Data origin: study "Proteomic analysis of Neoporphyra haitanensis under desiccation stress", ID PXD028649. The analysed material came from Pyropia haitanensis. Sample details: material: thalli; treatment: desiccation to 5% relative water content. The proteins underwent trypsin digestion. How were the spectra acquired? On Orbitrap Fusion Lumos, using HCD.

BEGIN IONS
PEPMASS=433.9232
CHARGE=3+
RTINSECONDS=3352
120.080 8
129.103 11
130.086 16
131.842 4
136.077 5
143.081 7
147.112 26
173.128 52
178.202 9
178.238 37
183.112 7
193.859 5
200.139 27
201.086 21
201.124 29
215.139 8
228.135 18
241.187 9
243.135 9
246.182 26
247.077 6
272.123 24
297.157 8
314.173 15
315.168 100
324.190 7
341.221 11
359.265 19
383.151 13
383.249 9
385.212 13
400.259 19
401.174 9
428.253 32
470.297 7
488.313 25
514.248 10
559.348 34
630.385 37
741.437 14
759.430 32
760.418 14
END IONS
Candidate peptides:
1. SLNLLEAAELVK (secure)
Modifications: none; Matched intensity: 80%; Bonds covered: 10 of 11; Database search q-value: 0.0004; Measured neutral mass: 1298.748 Da
Ion assignments: 129.103 (y1-H2O+); 130.086 (y1-NH3+); 143.081 (int(AA)); 147.112 (y1+); 173.128 (a2+); 183.112 (b2-H2O+); 200.139 (int(LN-CO)); 201.086 (int(EA)); 201.124 (b2+); 215.139 (int(LE-CO)); 228.135 (int(LN)); 243.135 (int(LE)); 246.182 (y2+); 272.123 (int(EAA)); 297.157 (b3-H2O+); 314.173 (int(LEA)); 315.168 (b3+); 341.221 (int(LNL)); 359.265 (y3+); 385.212 (int(LEAA)); 400.259 (a4+); 428.253 (b4+); 470.297 (y4-H2O+); 488.313 (y4+); 559.348 (y5+); 630.385 (y6+); 759.430 (y7+)